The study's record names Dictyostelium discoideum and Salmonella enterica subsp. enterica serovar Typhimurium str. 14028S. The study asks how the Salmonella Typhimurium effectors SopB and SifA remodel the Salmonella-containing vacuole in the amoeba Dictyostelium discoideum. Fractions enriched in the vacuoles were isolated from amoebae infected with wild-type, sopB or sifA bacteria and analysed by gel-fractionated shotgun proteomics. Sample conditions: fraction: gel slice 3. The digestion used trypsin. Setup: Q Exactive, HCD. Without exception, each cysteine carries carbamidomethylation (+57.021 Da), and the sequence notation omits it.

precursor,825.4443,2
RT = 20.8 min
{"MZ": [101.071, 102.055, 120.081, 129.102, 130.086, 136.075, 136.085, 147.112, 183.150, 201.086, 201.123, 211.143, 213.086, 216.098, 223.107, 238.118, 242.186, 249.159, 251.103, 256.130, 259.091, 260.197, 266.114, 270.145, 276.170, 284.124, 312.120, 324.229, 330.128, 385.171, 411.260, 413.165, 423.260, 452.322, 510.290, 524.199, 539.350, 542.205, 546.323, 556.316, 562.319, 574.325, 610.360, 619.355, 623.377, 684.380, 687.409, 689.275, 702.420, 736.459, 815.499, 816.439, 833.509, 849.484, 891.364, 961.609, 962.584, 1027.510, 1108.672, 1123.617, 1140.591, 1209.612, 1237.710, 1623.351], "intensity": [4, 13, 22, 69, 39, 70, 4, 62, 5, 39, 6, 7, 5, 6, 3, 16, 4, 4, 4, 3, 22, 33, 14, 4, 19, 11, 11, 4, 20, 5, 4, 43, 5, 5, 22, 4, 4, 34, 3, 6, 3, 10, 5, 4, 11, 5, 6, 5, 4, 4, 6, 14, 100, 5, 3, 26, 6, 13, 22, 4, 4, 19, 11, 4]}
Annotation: 833.509 (y7); 136.075 (imm(Y)); 129.102 (y1-H2O); 147.112 (y1); 413.165 (b4); 201.086 (internal AE); 130.086 (y1-NH3); 542.205 (b5); 260.197 (y2); 961.609 (y8); 1108.672 (y9); 120.081 (imm(F)); 510.290 (y4); 259.091 (internal EE); 330.128 (internal AEE); 1209.612 (b11-H2O); 276.170 (internal FK); 266.114 (b3-H2O); 816.439 (precursor-H2O^2+); 1027.510 (b9); 102.055 (imm(E)); 1237.710 (y10); 623.377 (y5); 312.120 (internal AEE-H2O); 284.124 (b3); 574.325 (internal PLLSY); 211.143 (internal PL); 201.123 (internal LS); 815.499 (y7-H2O); 687.409 (internal PLLSYL); 385.171 (a4); 452.322 (internal KPLL); 689.275 (b6); 423.260 (y3); 213.086 (b2); 183.150 (internal PL-CO); 610.360 (y10-H2O^2+); 736.459 (y6); 1140.591 (b10); 242.186 (y2-H2O); 251.103 (internal SY); 101.071 (imm(Q)); 524.199 (b5-H2O); 411.260 (internal PLLS); 324.229 (internal PLL); 619.355 (y10^2+); 223.107 (internal SY-CO); 546.323 (y9-NH3^2+); 256.130 (a3)
Sequences that fit:
1) [Gln->pyro-Glu]-QTAEEFKPLLSYLK 99%
Theoretical neutral mass: 1648.8712 Da; Mass error: +1.7 ppm; Backbone bonds with an ion: 12 of 13; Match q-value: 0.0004; From protein: Endoplasmin homolog (grp94, Q9NKX1); Stretches of unproven order: Q1-T2